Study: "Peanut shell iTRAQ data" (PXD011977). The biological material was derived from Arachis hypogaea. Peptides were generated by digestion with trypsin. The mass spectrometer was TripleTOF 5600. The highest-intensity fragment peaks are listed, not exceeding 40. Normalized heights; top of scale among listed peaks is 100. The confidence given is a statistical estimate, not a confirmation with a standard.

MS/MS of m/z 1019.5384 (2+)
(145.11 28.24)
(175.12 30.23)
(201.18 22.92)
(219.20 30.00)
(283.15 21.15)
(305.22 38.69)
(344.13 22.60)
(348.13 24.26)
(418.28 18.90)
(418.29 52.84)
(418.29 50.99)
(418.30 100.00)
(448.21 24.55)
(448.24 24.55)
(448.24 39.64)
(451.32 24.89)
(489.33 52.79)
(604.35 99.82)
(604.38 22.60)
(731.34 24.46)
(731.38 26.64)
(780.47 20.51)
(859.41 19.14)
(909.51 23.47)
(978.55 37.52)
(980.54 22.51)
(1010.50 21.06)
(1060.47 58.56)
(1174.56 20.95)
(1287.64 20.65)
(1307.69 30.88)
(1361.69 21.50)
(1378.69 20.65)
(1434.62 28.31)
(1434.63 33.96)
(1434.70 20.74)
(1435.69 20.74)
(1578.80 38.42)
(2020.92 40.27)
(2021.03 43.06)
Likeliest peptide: (itraq8)-IADFNLSNQAPDMAAR
Match confidence: very high, 99%
Mods: an iTRAQ 8-plex tag on the N-terminus
Precursor mass error: +18.0 ppm
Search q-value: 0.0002
Neutral mass: 2037.062 Da
Stretches of unproven order: F4-L6, S7-N8, P11-D12, M13-A15
Fragment annotation:
(145.11 28.24) "n/a"
(175.12 30.23) "y1"
(201.18 22.92) "n/a"
(219.20 30.00) "n/a"
(283.15 21.15) "n/a"
(305.22 38.69) "n/a"
(344.13 22.60) "int. PDM"
(348.13 24.26) "n/a"
(418.28 18.90) "n/a"
(418.29 52.84) "n/a"
(418.29 50.99) "b1"
(418.30 100.00) "n/a"
(448.21 24.55) "n/a"
(448.24 24.55) "y4"
(448.24 39.64) "n/a"
(451.32 24.89) "n/a"
(489.33 52.79) "b2"
(604.35 99.82) "b3"
(604.38 22.60) "n/a"
(731.34 24.46) "y7"
(731.38 26.64) "n/a"
(780.47 20.51) "n/a"
(859.41 19.14) "y8"
(909.51 23.47) "n/a"
(978.55 37.52) "b6"
(980.54 22.51) "n/a"
(1010.50 21.06) "parent-18^2"
(1060.47 58.56) "y10"
(1174.56 20.95) "n/a"
(1287.64 20.65) "n/a"
(1307.69 30.88) "b9"
(1361.69 21.50) "b10-17"
(1378.69 20.65) "b10"
(1434.62 28.31) "n/a"
(1434.63 33.96) "n/a"
(1434.70 20.74) "y13"
(1435.69 20.74) "n/a"
(1578.80 38.42) "n/a"
(2020.92 40.27) "n/a"
(2021.03 43.06) "n/a"